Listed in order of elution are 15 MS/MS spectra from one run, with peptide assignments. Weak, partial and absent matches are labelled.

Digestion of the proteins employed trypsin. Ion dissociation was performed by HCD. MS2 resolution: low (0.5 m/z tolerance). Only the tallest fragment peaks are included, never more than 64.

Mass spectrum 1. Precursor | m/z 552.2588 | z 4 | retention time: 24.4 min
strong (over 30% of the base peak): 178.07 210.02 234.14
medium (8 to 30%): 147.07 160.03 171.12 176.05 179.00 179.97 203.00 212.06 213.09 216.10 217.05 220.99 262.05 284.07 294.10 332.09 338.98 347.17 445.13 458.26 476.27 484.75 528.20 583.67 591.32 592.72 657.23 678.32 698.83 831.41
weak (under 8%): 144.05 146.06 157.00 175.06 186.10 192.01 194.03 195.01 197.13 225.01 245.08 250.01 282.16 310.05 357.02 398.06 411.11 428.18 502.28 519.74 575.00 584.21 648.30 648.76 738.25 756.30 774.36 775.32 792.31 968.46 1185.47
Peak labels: y1 147.07, y2 234.14, y3 347.17, y4 476.27, y5 591.32, y6 678.32, y7 792.31, b1 186.10, b2^2+ 144.05, b4 502.28, b7 831.41, b8 968.46, b8^2+ 484.75, b9^2+ 528.20, b10^2+ 592.72, b11^2+ 657.23, y2-18 216.10, y4-18 458.26, y7-18 774.36, b10-18^2+ 583.67, b11-18^2+ 648.30, b12-18^2+ 698.83
Ranked matches:
  [Carbamidomethyl]-KTSQLTDHSEETNSDELSK	uncertain
  KTSQLTDH[Carbamidomethyl]SEETNSDELSK	outside chance
  KTSQLTD[Carbamidomethyl]HSEETNSDELSK	outside chance

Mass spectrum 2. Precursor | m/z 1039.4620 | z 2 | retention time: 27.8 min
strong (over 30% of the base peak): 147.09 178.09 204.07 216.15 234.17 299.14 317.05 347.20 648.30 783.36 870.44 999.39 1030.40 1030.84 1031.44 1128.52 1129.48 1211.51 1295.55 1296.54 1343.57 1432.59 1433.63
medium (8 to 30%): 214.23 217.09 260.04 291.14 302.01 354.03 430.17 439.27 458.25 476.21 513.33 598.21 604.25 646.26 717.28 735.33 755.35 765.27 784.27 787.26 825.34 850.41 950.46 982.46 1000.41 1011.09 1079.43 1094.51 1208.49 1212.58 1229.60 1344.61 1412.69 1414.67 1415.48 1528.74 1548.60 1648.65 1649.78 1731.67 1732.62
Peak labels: y1 147.09, y2 234.17, y3 347.20, y4 476.21, y5 648.30, y6 735.33, y8 950.46, y9 1079.43, y10 1208.49, y11 1295.55, y12 1432.59, y14 1648.65, y14^2+ 825.34, b3 317.05, b4 430.17, b6 646.26, b7 783.36, b8 870.44, b9 999.39, b10 1128.52, b11 1229.60, b12 1343.57, b15 1731.67, y2-18 216.15, y4-18 458.25, y12-18 1414.67, b3-18 299.14, b5-18 513.33, b9-17 982.46, b11-18 1211.51, a7 755.35, y6-18 or y12^2+ 717.28, b7-18 or y13-18^2+ 765.27, prec-18^2+ 1030.84, b7 M+1 784.27, b9 M+1 1000.41, b10 M+1 1129.48, b11-18 M+1 1212.58, y11 M+1 1296.54, b12 M+1 1344.61, y12-18 M+1 1415.48, y12 M+1 1433.63, y14 M+1 1649.78, b15 M+1 1732.62
Ranked matches:
  TSQLTDHSEETNSD[Carbamidomethyl]ELSK	favoured

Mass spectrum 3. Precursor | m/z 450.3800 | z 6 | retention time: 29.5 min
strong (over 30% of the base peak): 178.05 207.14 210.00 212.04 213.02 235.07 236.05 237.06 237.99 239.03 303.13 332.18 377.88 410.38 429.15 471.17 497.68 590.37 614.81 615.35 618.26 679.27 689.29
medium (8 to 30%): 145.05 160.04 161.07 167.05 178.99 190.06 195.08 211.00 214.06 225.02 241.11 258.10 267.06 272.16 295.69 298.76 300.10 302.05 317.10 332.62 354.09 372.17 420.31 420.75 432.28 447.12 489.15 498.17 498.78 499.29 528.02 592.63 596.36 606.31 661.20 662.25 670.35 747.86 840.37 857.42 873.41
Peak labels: nothing assigned
Ranked matches: unassigned

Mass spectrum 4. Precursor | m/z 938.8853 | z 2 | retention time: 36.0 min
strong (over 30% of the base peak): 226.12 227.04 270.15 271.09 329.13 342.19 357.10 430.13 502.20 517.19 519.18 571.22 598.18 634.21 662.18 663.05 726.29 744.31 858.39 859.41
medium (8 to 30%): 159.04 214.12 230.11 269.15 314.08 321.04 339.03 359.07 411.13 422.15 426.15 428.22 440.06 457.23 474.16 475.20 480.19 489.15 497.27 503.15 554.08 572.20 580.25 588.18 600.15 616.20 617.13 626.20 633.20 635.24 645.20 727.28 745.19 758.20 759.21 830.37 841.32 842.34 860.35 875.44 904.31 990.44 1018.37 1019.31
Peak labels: y9 859.41, b2 214.12, b3 271.09, b4 342.19, b5 502.20, b6 662.18, b8 858.39, b9 1018.37, y2-18 226.12, y9-17 842.34, a5 474.16, a6 634.21, a8 830.37, a9 990.44, b6 M+1 663.05, y9 M+1 860.35, b9 M+1 1019.31
Ranked matches:
  [Carbamidomethyl]-VGGAC[Carbamidomethyl]C[Carbamidomethyl]PVC[Carbamidomethyl]PGDSTGTQP	favoured

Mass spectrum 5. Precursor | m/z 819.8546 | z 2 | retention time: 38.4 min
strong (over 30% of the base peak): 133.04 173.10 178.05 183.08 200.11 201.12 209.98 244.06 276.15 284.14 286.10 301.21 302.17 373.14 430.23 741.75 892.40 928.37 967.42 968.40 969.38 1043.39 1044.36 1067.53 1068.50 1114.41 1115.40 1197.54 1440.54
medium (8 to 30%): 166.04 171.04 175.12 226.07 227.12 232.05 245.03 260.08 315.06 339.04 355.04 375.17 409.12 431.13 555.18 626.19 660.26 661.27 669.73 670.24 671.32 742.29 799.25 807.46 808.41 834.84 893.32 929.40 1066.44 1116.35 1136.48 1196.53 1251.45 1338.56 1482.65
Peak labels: nothing assigned
Ranked matches: unknown

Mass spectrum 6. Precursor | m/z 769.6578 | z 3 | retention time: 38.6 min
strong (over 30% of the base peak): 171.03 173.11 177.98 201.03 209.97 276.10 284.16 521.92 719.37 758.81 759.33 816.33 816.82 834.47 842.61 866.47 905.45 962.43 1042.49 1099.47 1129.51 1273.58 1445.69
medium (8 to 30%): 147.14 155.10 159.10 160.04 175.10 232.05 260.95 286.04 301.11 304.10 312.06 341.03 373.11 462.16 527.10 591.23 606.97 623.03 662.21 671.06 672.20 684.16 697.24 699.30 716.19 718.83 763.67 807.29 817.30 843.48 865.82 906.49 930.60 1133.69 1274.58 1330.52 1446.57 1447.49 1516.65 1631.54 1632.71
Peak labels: y1 175.10, y2 276.10, y3 462.16, y4 591.23, y5 662.21, y6 719.37, y7 834.47, y8 905.45, y9 1042.49, y9^2+ 521.92, y10 1129.51, y12 1273.58, y13 1445.69, y14 1516.65, y14^2+ 758.81, y15 1631.54, y15^2+ 816.33, y16^2+ 865.82, b2 201.03, b3-18 284.16, a2 173.11, prec-18^3+ 763.67, W immonium 159.10, y8 M+1 906.49, y12 M+1 1274.58, y13 M+1 1446.57, y15 M+1 1632.71
Ranked matches:
  LSTDC[Carbamidomethyl]VDAD[Carbamidomethyl]GSSHADGAEWTR	favoured
  LSTDC[Carbamidomethyl]VDADGSSH[Carbamidomethyl]ADGAEWTR	outside chance

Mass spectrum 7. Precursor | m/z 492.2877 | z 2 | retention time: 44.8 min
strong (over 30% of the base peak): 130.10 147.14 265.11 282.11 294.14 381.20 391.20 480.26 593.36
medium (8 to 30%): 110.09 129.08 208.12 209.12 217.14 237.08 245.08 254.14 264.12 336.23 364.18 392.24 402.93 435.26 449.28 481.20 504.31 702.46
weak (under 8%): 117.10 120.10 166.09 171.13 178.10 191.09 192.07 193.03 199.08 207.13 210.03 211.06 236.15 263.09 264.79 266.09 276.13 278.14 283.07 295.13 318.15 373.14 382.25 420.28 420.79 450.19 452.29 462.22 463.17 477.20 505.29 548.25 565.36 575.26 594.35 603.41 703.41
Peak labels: y1 147.14, y2 294.14, y3 391.20, y4 504.31, y5 603.41, y6 702.46, y7^2+ 420.28, b2 282.11, b3 381.20, b4 480.26, b5 593.36, y1-18 129.08, y1-17 130.10, y2-18 276.13, b2-18 264.12, b3-17 364.18, b4-18 462.22, b5-18 575.26, a1 117.10, a2 254.14, a4 452.29, a5 565.36, H immonium 110.09, F immonium 120.10, b3 M+1 382.25, y3 M+1 392.24, b4 M+1 481.20, y4 M+1 505.29, b5 M+1 594.35, y6 M+1 703.41
Ranked matches:
  [Carbamidomethyl]-SHVVIPFK	probable
  SH[Carbamidomethyl]VVIPFK	outside chance
Elemental formula: C47H74N12O11 | Calculated mass: 982.5600 Da | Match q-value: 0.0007

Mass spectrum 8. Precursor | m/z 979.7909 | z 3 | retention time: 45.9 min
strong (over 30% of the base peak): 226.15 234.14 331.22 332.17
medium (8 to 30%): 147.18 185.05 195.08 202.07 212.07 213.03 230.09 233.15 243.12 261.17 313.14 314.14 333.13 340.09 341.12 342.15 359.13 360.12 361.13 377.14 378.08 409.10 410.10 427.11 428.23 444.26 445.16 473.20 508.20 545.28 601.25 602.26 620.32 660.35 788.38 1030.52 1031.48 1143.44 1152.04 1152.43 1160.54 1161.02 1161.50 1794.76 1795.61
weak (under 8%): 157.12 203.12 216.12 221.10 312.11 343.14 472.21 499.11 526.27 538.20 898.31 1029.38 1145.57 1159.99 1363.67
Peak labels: y1 147.18, y2 234.14, y3 331.22, y4 444.26, y5 545.28, y6 660.35, y7 788.38, y9 1030.52, y10 1145.57, y21^2+ 1159.99, b2 230.09, b3 377.14, y2-18 216.12, y3-18 313.14, y3-17 314.14, y3-18^2+ 157.12, b2-18 212.07, b3-18 359.13, b3-17 360.12, b4-18 472.21, b4-17 473.20, b5-18 601.25, a2 202.07, b3-17 M+1 361.13
Ranked matches:
  QTFLEPQNSVSSEETDDNKQN[Deamidated]TLPSK	probable
Elemental formula: C122H193N33O51 | Calculated mass: 2936.3523 Da | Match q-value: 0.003

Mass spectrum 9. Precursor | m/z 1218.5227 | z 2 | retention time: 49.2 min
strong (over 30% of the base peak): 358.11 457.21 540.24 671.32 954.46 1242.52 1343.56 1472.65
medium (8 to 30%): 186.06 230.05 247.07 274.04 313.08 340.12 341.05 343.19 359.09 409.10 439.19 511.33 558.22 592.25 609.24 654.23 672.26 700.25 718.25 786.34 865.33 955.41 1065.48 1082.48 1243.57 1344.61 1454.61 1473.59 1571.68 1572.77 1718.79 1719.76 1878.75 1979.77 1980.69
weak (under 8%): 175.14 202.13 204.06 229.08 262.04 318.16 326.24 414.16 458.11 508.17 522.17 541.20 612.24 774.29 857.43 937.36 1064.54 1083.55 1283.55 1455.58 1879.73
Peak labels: y1 175.14, y3 343.19, y4 414.16, y5 511.33, y6 671.32, y7 786.34, y8 857.43, y9 954.46, y10 1082.48, y11 1242.52, y12 1343.56, y13 1472.65, y14 1571.68, y15 1718.79, y16 1878.75, y17 1979.77, b2 230.05, b3 358.11, b4 457.21, b5 558.22, b6 718.25, b7 865.33, y2-17 229.08, y3-17 326.24, y6-17 654.23, y9-17 937.36, y10-18 1064.54, b3-18 340.12, b4-18 439.19, b5-18 540.24, b6-18 700.25, a2 202.13, a9 or y10-17 1065.48, y13-18 or a12 1454.61, b3 M+1 359.09, b4 M+1 458.11, y6 M+1 672.26, y9 M+1 955.41, y10 M+1 1083.55, y11 M+1 1243.57, y12 M+1 1344.61, y13 M+1 1473.59, y14 M+1 1572.77, y15 M+1 1719.76, y16 M+1 1879.73, y17 M+1 1980.69
Ranked matches:
  [Carbamidomethyl]-DGQVTC[Carbamidomethyl]FVETC[Carbamidomethyl]QPADC[Carbamidomethyl]PAPAR	uncertain
  D[Carbamidomethyl]GQVTC[Carbamidomethyl]FVETC[Carbamidomethyl]QPADC[Carbamidomethyl]PAPAR	outside chance

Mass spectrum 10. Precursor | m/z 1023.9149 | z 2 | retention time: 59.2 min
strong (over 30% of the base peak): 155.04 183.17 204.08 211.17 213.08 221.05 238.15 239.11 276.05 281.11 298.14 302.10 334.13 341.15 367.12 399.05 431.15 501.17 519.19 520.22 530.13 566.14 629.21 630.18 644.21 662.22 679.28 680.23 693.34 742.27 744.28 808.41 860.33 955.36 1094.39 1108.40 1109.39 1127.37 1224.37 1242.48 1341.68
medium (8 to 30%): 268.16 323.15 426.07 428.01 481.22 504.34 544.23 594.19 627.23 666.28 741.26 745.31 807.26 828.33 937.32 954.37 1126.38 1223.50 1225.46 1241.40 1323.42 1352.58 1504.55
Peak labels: y2 281.11, y4 519.19, y5 679.28, y6 807.26, y7 954.37, y9 1126.38, y10 1241.40, b2 211.17, b3 268.16, b5 544.23, y7-17 937.32, y10-18 1223.50, y11-17 1323.42, a2 183.17
Ranked matches:
  LPGM[Oxidation]EYVDGDFQC[Carbamidomethyl]HTFD	secure
Elemental formula: C89H123N21O31S2 | Calculated mass: 2045.8135 Da | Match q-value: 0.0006

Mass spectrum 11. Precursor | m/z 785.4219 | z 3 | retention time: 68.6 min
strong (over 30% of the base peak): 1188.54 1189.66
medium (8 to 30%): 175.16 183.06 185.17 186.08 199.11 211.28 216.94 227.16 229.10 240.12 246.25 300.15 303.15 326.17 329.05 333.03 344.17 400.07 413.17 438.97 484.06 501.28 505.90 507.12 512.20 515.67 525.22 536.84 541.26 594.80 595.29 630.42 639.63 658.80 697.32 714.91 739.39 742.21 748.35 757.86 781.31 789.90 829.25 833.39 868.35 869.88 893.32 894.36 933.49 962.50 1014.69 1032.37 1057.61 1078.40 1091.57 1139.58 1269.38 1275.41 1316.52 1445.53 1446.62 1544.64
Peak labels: y1 175.16, y2 246.25, y3 333.03, y6 833.39, y7 962.50, y8 1091.57, y9 1188.54, y9^2+ 594.80, y10 1316.52, y10^2+ 658.80, y11 1445.53, y12 1544.64, y12^3+ 515.67, y13^2+ 829.25, b1 186.08, b6 697.32, y2-17 229.10, y4-18 501.28, a3 344.17, y9 M+1 1189.66
Ranked matches:
  [Carbamidomethyl]-KGEILVIVEKPEEQWWSAR	uncertain
  K[Carbamidomethyl]GEILVIVEKPEEQWWSAR	outside chance
  KGE[Carbamidomethyl]ILVIVEKPEEQWWSAR	outside chance

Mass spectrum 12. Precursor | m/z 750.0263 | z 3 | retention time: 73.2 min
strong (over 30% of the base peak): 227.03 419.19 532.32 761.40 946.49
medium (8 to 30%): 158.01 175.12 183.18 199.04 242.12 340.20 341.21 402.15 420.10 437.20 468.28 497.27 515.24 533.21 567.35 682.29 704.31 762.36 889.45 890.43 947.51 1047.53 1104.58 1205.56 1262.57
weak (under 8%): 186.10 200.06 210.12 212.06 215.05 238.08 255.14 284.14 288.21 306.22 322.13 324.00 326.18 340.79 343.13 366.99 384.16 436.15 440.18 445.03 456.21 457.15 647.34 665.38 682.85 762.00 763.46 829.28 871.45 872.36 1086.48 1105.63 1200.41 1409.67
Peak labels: y1 175.12, y2 322.13, y3 419.19, y3^2+ 210.12, y4 532.32, y5 647.34, y6 704.31, y7 761.40, y8 889.45, y9 946.49, y10 1047.53, y11 1104.58, y12 1205.56, y13 1262.57, y14 1409.67, b1 158.01, b2 255.14, b3 384.16, b4 497.27, y3-17 402.15, y8-18 871.45, y8-17 872.36, b2-17 238.08, a2 227.03, y10-18^2+ or y4-17 515.24, y3 M+1 420.10, y4 M+1 533.21, y8 M+1 890.43, y9 M+1 947.51, y11 M+1 1105.63
Ranked matches:
  [Carbamyl]-NPELQVDFGTGTGQGGDIPFR	probable
Elemental formula: C97H146N28O34 | Calculated mass: 2247.0556 Da | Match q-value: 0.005

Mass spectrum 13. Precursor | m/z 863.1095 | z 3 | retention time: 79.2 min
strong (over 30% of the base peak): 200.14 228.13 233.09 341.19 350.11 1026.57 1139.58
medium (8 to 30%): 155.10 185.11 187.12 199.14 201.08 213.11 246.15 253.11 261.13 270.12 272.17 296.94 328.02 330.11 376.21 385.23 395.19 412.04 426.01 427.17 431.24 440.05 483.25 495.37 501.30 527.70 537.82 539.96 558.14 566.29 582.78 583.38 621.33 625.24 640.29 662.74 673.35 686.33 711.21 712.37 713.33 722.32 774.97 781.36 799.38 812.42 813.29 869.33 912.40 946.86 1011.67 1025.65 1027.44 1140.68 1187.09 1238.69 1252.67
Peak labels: y2 253.11, y3 350.11, b2 228.13, b3 341.19, b5 583.38, b9 1026.57, b10 1139.58, b11 1252.67, b15^2+ 812.42, b5-17 566.29, a2 200.14, b9 M+1 1027.44, b10 M+1 1140.68
Ranked matches:
  NIILEEGKEILVGDVGQTVDDPYA	probable
Elemental formula: C114H183N27O41 | Calculated mass: 2586.3065 Da | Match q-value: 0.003

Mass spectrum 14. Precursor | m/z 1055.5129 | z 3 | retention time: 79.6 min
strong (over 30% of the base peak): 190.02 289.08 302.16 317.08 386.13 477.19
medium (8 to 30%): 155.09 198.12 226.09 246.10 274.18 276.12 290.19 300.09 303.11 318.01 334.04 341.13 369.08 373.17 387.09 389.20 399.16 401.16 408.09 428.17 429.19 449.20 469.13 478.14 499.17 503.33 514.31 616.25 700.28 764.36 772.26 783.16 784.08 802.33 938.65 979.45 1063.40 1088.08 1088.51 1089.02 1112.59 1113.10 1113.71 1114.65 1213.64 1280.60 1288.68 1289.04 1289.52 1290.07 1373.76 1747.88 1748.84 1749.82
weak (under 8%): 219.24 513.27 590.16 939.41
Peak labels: y2 276.12, y3 389.20, y4 503.33, y5 616.25, y10 1112.59, y11 1213.64, y12 1373.76, y15 1747.88, y16^2+ 938.65, y19^2+ 1088.51, b2 317.08, b3 477.19, b4 590.16, a1 190.02, a2 289.08, a3 449.20, b3 M+1 478.14
Ranked matches:
  [Carbamidomethyl]-C[Carbamidomethyl]VC[Carbamidomethyl]LPGFVPSDKPNYC[Carbamidomethyl]TPLNTALNLEK	favoured

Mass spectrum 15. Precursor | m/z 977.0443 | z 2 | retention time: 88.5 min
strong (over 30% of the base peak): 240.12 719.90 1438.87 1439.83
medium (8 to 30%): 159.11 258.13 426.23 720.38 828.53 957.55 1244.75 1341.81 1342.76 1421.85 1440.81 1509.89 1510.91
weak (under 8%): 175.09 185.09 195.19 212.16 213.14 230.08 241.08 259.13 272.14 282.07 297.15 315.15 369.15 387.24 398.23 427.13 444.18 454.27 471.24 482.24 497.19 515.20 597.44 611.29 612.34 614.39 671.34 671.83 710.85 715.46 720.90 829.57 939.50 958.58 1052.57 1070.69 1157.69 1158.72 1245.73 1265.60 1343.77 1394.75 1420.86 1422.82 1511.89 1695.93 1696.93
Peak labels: y1 175.09, y3 387.24, y5 614.39, y6 715.46, y7 828.53, y8 957.55, y9 1070.69, y10 1157.69, y11 1244.75, y12 1341.81, y12^2+ 671.34, y13 1438.87, y13^2+ 719.90, y14 1509.89, y15 1695.93, b2 258.13, b3 444.18, b4 515.20, y8-18 939.50, y9-18 1052.57, y13-18 1420.86, y13-17 1421.85, b2-18 240.12, b3-18 426.23, b4-18 497.19, a2 230.08, W immonium 159.11, b3-18 M+1 427.13, y7 M+1 829.57, y8 M+1 958.58, y10 M+1 1158.72, y11 M+1 1245.73, y12 M+1 1342.76, y13-17 M+1 1422.82, y13 M+1 1439.83, y14 M+1 1510.91, y15 M+1 1696.93
Ranked matches:
  [Carbamidomethyl]-VTWAPPSSIELTNLLVR	uncertain